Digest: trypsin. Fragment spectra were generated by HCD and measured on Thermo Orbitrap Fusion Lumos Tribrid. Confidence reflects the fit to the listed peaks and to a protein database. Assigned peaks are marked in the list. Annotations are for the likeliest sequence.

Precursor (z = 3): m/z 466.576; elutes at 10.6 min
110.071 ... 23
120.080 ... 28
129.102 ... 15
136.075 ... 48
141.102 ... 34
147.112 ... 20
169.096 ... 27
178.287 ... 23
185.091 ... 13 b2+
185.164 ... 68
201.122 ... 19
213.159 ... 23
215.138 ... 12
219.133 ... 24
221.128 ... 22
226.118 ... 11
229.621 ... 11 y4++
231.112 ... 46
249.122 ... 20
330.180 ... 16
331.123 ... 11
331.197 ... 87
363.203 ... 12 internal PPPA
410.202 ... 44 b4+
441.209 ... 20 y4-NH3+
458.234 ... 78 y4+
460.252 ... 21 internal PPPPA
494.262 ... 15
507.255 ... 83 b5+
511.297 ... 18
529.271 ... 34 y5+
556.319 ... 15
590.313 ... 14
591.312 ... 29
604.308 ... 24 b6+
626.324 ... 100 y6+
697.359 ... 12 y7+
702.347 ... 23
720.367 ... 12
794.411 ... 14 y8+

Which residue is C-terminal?
That is aspartate (D).

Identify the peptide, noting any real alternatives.
SPQPPPPAPAPARD
Conf.: secure, 99%

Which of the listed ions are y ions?
y4, y5, y6, y7 and y8.

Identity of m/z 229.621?
m/z 229.621 corresponds to y4++, i.e. the last 4 residues (PARD), charge 2+.